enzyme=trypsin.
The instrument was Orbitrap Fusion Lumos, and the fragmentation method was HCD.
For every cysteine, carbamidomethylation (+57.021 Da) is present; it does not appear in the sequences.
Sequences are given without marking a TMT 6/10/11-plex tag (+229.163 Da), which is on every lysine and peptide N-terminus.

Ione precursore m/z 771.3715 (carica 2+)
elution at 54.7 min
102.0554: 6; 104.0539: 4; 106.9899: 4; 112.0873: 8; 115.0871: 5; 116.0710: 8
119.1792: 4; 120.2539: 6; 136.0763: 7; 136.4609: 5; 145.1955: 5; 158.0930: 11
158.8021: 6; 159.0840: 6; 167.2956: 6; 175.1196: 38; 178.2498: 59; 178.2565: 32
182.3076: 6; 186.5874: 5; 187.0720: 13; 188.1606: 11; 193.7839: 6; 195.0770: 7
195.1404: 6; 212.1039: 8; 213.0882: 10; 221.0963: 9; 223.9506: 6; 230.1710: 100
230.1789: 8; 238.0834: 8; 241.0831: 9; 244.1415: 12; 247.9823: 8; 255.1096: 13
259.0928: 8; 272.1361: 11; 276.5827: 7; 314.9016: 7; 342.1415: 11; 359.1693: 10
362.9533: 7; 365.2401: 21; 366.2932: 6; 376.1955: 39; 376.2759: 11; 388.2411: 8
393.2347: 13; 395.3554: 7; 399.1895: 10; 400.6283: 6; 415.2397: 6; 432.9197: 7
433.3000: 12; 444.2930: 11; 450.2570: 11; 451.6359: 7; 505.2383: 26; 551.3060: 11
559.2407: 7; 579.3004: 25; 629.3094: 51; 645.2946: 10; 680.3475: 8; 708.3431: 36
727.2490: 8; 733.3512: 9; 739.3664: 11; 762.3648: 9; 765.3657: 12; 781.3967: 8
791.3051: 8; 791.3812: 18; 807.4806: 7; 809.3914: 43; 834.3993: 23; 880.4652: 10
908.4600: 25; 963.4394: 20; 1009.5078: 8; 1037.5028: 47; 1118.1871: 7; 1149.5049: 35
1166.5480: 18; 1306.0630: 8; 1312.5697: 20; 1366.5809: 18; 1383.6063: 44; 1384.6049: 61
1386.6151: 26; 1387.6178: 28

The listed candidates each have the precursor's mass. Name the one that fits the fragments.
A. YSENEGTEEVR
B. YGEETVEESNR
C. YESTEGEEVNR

Candidate B.

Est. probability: 99%
Fragment matches: imm. E (102.0554), imm. R-17 (112.0873), imm. Y (136.0763), y1-17 (158.0930), y1 (175.1196), whole tag (230.1710), y2-17 (272.1361), y3-17 (359.1693), a1 (365.2401), y3 (376.1955), b1 (393.2347), b2 (450.2570), y4 (505.2383), a3 (551.3060), b3 (579.3004), a4 (680.3475), b4 (708.3431), y6 (733.3512), p-18(2+) (762.3648), a5 (781.3967), b5-18 (791.3812), b5 (809.3914), y7 (834.3993), a6 (880.4652), b6 (908.4600), y8 (963.4394), a7 (1009.5078), b7 (1037.5028), y10 (1149.5049), b8 (1166.5480)